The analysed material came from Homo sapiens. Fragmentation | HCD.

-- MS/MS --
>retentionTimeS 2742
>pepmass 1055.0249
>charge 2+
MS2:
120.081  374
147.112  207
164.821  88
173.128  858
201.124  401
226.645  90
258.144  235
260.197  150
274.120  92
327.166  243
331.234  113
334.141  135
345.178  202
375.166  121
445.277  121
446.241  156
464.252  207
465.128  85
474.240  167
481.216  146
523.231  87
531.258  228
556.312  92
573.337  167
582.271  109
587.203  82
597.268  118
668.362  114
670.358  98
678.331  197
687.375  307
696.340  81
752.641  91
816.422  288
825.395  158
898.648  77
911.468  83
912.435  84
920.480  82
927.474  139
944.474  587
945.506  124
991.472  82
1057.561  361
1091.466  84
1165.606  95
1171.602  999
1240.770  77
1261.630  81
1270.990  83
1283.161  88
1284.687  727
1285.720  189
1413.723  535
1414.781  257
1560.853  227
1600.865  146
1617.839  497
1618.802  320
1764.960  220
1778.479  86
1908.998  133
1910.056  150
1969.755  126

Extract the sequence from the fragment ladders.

Precursor (2+) at m/z 1055.0249: neutral mass 2108.035 Da.

y series, C-terminal end first, starting from the mass of water plus a proton (19.018):
y1 147.112: +128.094 = K
y2 260.197: +113.085 = L/I
y3 331.234: +71.037 = A
y4 445.277: +114.043 = N
y5 573.337: +128.060 = Q
y6 687.375: +114.038 = N
y7 816.422: +129.047 = E
y8 944.474: +128.052 = Q
y9 1057.561: +113.087 = L/I
y10 1171.602: +114.041 = N
y11 1284.687: +113.085 = L/I
y12 1413.723: +129.036 = E
Difference between MH+ and the last y ion: 695.32 = a stretch that the mass alone does not identify

b ladder as read from the N-terminus, with a proton (1.007) as the base:
b2 201.124: +200.117 = a gap that may be L/I + S, or T + V (this step gives no order)
b3 258.144: +57.020 = G
b4 345.178: +87.034 = S
b ion 696.340: +351.162 = a stretch that the mass alone does not identify
b ion 1165.606: +469.266 = a stretch that the mass alone does not identify

The steps fix [gap 200.117]GS[gap 351.162]ELNLQENQNALK, where a mass stands for residues that they leave open. I and L are not distinguished.

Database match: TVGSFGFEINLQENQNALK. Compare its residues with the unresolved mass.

Gap 200.117 -> TV (200.116)
Gap 351.162 -> FGF (351.158)
The whole peptide comes to 2108.054 Da, against 2108.035 measured.

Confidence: confident, 99%
Fragment assignments: 120.081 [F immonium], 147.112 [y1], 173.128 [a2], 201.124 [b2], 258.144 [b3], 260.197 [y2], 327.166 [b4-H2O], 331.234 [y3], 334.141 [int. GFE], 345.178 [b4], 445.277 [y4], 474.240 [b5-H2O], 531.258 [b6-H2O], 556.312 [y5-NH3], 573.337 [y5], 670.358 [y6-NH3], 678.331 [b7-H2O], 687.375 [y6], 696.340 [b7], 816.422 [y7], 944.474 [y8], 1057.561 [y9], 1165.606 [b11], 1171.602 [y10], 1284.687 [y11], 1413.723 [y12], 1617.839 [y14]